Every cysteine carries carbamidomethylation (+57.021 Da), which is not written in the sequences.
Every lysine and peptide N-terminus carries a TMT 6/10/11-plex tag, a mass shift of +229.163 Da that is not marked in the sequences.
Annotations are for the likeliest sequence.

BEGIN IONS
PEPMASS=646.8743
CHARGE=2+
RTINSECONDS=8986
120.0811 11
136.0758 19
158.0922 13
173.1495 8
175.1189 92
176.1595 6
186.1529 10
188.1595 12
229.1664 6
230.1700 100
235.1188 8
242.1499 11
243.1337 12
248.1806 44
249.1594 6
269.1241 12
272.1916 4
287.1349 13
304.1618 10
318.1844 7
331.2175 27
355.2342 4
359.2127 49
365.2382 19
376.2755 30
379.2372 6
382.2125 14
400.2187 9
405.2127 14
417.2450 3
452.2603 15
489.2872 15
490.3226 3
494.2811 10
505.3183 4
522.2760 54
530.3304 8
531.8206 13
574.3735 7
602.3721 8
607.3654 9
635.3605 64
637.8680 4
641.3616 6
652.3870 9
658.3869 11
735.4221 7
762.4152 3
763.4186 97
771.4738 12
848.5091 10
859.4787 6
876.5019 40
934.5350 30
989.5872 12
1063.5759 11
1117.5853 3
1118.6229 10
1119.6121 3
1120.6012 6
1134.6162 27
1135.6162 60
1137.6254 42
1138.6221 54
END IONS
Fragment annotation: cleaved tag (230.1700), b4+ (763.4186), y1+ (175.1189), b3+ (635.3605), b2+ (522.2760), b1+ (359.2127), b5+ (876.5019), y7+ (934.5350), a1+ (331.2175), immonium Y (136.0758), int(YIQ) (405.2127), y2-NH3+ (287.1349), y1-NH3+ (158.0922), int(LE) (243.1337), b6+ (989.5872), y6+ (771.4738), int(IQ) (242.1499), y5+ (658.3869), y2+ (304.1618), a5+ (848.5091), a2+ (494.2811), b7+ (1118.6229), a3+ (607.3654), y3-NH3+ (400.2187), y4+ (530.3304), a4+ (735.4221), y5-NH3+ (641.3616), b5-NH3+ (859.4787), int(IQI) (355.2342), prec-H2O++ (637.8680), y3+ (417.2450)
Candidate: EYIQILER (prob. 0.99)
Modified residues: only the fixed ones | Formula: C56[13C]4H98N13[15N]O17 | Bonds covered: 7 of 7 | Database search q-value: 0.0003 | Protein: Nuclear pore complex protein Nup98-Nup96 (NUP98, P52948) | Protein positions: 1295-1302 | Neutral mass: 1291.734 Da | Residues the ladder does not order: none

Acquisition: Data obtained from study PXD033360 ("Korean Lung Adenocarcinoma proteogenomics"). Species sampled: Homo sapiens. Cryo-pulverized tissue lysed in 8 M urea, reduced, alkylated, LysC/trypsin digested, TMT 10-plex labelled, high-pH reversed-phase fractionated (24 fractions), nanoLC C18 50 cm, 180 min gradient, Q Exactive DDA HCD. Proteolysis was carried out with trypsin. Mass spectrometer: Q Exactive. Fragmentation method: HCD.